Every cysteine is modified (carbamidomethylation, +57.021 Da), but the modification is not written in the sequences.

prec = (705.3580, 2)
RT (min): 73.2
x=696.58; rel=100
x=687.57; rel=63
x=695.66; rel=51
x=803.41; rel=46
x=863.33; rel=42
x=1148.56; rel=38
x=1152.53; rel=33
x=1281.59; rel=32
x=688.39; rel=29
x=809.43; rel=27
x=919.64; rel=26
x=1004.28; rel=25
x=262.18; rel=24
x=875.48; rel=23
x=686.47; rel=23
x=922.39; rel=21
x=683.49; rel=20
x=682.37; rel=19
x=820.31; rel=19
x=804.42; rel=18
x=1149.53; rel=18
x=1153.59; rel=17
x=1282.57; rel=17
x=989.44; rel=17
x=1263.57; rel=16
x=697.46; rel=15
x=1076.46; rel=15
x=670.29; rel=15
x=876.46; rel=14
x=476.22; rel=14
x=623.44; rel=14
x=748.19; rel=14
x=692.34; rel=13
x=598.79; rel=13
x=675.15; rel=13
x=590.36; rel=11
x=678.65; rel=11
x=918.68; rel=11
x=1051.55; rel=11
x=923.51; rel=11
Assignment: KETELVSFVDDK (prob. 0.99)
Modifications: none | Error: -5.1 ppm | Bonds covered: 8 of 11 | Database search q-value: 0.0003 | Neutral mass: 1408.701 Da
Marked peaks:
  262.18 y2
  476.22 y4
  623.44 y5 or b11-H2O++
  682.37 b6-H2O
  692.34 y6-H2O
  696.58 p-H2O++
  809.43 y7
  922.39 y8
  923.51 y8 iso1
  1051.55 y9
  1148.56 b10
  1149.53 b10 iso1
  1152.53 y10
  1153.59 y10 iso1
  1263.57 b11
  1281.59 y11
  1282.57 y11 iso1

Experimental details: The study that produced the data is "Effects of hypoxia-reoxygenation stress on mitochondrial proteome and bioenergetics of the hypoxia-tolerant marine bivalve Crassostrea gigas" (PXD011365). Sample origin: Magallana gigas. The sample: material: gill mitochondria; extract: phosphoprotein-enriched mitochondrial proteins. enzyme=trypsin. Fragmentation was carried out by CID. MS2 resolution: low (0.5 m/z tolerance).